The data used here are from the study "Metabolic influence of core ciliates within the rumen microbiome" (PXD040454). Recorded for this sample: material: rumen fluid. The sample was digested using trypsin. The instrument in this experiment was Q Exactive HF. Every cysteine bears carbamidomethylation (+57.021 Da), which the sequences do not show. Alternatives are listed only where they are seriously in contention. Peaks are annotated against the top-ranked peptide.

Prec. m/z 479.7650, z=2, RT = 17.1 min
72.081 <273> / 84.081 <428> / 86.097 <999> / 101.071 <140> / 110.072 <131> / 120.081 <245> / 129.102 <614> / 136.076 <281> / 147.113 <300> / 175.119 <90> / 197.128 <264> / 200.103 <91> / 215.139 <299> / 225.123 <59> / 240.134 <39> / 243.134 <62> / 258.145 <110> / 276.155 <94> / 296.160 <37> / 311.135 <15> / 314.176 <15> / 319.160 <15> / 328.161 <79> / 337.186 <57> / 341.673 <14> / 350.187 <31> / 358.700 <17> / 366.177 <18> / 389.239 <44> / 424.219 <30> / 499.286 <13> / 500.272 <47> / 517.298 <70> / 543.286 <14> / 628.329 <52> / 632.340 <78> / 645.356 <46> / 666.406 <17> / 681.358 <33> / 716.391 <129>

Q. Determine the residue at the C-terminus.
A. Lysine, symbol K.

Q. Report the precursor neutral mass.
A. 957.515 Da, where the mass equals 2 times (m/z − 1.00728).

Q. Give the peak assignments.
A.
84.08	Imm-K-NH3
86.10	Imm-L/I
101.07	Imm-Q
129.10	y1-H2O
147.11	y1
200.10	int AQ
215.14	a2
225.12	b2-H2O
243.13	b2
258.15	y2-H2O
276.16	y2
296.16	b3-H2O
328.16	int AQQ
350.19	y6-NH3²⁺
358.70	y6²⁺
389.24	y3
424.22	b4-H2O
499.29	y4-H2O
500.27	y4-NH3
517.30	y4
628.33	y5-NH3
645.36	y5
716.39	y6

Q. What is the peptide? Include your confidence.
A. ELAQQIEK [85%]

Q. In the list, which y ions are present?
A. y1, y2, y3, y4, y5 and y6.

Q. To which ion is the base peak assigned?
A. The peak at m/z 86.097 belongs to Imm-L/I, i.e. the immonium ion of leucine or isoleucine.

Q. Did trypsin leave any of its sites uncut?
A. Missed cleavages: none.